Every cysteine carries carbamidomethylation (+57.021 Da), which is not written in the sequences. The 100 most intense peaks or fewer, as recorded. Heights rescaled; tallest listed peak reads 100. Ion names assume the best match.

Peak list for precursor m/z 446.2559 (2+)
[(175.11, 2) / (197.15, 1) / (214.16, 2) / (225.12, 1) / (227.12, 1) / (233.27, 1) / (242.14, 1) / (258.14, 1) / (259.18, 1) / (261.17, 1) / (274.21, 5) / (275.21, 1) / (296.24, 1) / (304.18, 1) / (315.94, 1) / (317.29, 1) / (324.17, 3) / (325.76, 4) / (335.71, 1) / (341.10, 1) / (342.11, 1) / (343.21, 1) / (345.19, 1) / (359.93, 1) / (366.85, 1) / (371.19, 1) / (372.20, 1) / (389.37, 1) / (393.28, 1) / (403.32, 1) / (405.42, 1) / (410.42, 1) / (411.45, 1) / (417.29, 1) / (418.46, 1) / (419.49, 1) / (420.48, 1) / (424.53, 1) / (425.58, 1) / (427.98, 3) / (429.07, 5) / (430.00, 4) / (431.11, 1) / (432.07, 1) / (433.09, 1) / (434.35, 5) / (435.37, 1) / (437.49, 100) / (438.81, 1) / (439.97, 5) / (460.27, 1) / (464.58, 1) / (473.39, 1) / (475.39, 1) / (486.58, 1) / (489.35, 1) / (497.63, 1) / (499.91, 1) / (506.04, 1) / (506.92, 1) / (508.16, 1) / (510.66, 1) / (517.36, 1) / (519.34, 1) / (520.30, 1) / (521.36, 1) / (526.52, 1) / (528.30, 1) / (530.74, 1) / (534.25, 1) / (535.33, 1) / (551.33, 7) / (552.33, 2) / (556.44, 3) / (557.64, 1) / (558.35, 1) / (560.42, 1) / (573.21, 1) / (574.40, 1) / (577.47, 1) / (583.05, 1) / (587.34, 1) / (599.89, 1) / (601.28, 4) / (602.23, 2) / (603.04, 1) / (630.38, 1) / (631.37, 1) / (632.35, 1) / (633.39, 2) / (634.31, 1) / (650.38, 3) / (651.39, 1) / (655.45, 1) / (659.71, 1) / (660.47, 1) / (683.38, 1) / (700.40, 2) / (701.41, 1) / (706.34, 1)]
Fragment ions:
  175.11 y1
  274.21 y2
  551.33 y4
  650.38 y5
  325.76 y5^2
  633.39 y5-17
  324.17 b3-17
  601.28 b5-17
  437.49 p-18^2
  552.33 y4 iso1
  602.23 b5-17 iso1
  634.31 y5-17 iso1
  651.39 y5 iso1
Leading candidate: QLVNYVR, 0.99
Chemical formula: C40H66N12O11 | Precursor mass error: -0.2 ppm | Bonds covered: 4 of 6 | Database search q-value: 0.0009 | Protein: Small ribosomal subunit protein uS4c (rps4, P48270) | Protein positions: 85-91 | Neutral mass: 890.497 Da | Order not shown by the fragments: Q1-L2, N4-Y5

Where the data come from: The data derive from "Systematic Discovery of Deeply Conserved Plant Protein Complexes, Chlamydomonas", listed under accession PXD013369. The material is from Chlamydomonas reinhardtii. Protease used: trypsin. Fragment masses are of low resolution, good to about 0.5 m/z.